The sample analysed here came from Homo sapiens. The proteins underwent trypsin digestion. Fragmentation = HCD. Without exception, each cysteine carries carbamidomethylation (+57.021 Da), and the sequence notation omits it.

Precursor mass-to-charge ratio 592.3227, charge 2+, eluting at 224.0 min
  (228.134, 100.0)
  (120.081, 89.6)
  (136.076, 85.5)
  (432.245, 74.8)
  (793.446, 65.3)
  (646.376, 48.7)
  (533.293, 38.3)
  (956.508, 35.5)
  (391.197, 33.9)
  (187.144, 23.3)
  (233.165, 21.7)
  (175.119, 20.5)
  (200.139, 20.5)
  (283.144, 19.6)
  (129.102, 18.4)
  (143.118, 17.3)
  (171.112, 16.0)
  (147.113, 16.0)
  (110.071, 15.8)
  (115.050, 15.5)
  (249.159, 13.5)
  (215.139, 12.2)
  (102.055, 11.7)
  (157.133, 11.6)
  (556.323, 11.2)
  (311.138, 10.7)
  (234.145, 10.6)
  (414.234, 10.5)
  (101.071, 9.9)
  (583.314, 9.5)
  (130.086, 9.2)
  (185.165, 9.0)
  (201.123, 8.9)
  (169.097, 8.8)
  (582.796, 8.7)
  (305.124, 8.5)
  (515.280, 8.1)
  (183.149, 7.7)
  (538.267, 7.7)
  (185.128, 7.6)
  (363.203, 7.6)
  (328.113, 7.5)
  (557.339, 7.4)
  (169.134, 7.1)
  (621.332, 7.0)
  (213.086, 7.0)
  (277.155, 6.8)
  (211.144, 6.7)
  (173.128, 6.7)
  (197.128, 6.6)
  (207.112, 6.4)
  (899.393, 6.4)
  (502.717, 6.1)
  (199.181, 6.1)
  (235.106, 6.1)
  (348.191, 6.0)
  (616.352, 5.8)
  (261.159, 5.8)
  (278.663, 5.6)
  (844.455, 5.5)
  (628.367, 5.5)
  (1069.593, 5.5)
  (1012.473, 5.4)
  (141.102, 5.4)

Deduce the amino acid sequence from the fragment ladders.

Since the precursor at m/z 592.3227 has charge 2+, its neutral mass is 1182.631 Da.

y-ion series, C-terminus onward, starting at 19.018 (water plus a proton):
y1 147.113: +128.095 = K
y2 234.145: +87.032 = S
y4 432.245: +198.100 = a gap consistent with P + T
y5 533.293: +101.048 = T
y6 646.376: +113.083 = L/I
y7 793.446: +147.070 = F
y8 956.508: +163.062 = Y
y9 1069.593: +113.085 = L/I
Gap between the last y ion and the whole peptide (MH+): 114.05 = a mass that would fit N, or G + G

b ions read from the N-terminal end; the starting point is a proton (1.007):
b ion 115.050: +114.043 = a mass that would fit N, or G + G
b ion 228.134: +113.084 = L/I
b ion 391.197: +163.063 = Y
b ion 538.267: +147.070 = F

Reading, N- to C-terminus: {114.043}LYFLT{198.100}SK (unresolved stretches are given as masses). Mass does not tell L from I, so L stands for either.

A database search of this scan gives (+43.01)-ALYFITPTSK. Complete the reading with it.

The gap of 114.043 is (+43.01)-A, calculated 114.043.
The gap of 198.100 is PT, calculated 198.100.
Whole peptide: calculated 1182.628 Da, measured 1182.631.

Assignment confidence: confident, 99%
Assigned peaks: 147.113 y1 +K, 234.145 y2 +S, 432.245 y4 +PT, 533.293 y5 +T, 646.376 y6 +I, 793.446 y7 +F, 956.508 y8 +Y, 1069.593 y9 +L, 115.050 b1 +(+43.01)-A, 228.134 b2 +L, 391.197 b3 +Y, 538.267 b4 +F, 129.102 y1-H2O, 130.086 y1-NH3, 414.234 y4-H2O, 515.280 y5-H2O, 628.367 y6-H2O, 200.139 a2, 363.203 a3, 583.314 parent-H2O(2+), 187.144 internal IT-CO, 197.128 internal IT-H2O, 215.139 internal IT, 233.165 internal FI-CO, 249.159 internal LY-CO, 261.159 internal FI, 277.155 internal LY, 283.144 internal YF-CO, 311.138 internal YF, 120.081 imm F, 136.076 imm Y